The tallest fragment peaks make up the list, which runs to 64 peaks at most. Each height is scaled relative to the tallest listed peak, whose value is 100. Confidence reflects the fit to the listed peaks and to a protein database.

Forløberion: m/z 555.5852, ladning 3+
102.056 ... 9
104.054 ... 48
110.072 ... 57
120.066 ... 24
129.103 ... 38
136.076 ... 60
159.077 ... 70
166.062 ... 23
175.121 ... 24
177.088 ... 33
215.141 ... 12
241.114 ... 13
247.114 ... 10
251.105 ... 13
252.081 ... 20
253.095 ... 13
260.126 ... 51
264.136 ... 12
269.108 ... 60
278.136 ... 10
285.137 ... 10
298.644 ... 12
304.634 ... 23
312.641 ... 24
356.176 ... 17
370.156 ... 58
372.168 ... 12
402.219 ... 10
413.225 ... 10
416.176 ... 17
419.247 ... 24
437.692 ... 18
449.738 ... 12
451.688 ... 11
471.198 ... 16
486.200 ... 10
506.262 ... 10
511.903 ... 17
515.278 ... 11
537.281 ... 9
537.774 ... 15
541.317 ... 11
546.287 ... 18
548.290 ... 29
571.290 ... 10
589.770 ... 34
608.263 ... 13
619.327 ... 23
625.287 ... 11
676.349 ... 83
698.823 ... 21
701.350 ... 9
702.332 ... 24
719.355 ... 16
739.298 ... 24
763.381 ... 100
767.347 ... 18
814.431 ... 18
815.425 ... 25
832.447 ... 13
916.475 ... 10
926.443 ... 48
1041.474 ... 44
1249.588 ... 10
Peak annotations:
- y(1) +R, 175.121
- y(3) +IM, 419.247
- y(4) +E, 548.290
- y(5) +A, 619.327
- y(6) +G, 676.349
- y(7) +S, 763.381
- y(8) +Y, 926.443
- y(9) +D, 1041.474
- y(10)++ +H, 589.770
- y(11)++ +A, 625.287
- y(12)++ +F, 698.823
- y(13)++ +H, 767.347
- y(13)+++, 511.903
- b(2) +MH, 269.108
- b(3) +F, 416.176
- b(5)++ +AH, 312.641
- b(6) +D, 739.298
- b(6)++, 370.156
- b(7)++ +Y, 451.688
- y(3)-NH3, 402.219
- b(8)-H2O++, 486.200
- a(2), 241.114
- int(YS), 251.105
- int(HD), 253.095
- int(HF), 285.137
- int(HFA), 356.176
- int(FAHD), 471.198
- immonium E, 102.056
- immonium M, 104.054
- immonium H, 110.072
- immonium Y, 136.076
Interpretation: MHFAHDYSGAEIMR (0.99)
Modified residues: none
Share of listed intensity explained: 61%
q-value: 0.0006
Stretches of unproven order: I12-M13

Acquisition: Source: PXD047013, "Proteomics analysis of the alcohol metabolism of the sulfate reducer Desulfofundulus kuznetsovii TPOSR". Source organism: Desulfofundulus sp. TPOSR. Conditions of this sample: strain: TPOSR (DSM 110707); genome: GCF_011393055.1; material: cells; treatment: methanol (20 mM) as electron donor; time: mid-exponential phase. Digestion enzyme: trypsin. Note that the data were acquired on Orbitrap Exploris 480 with HCD fragmentation.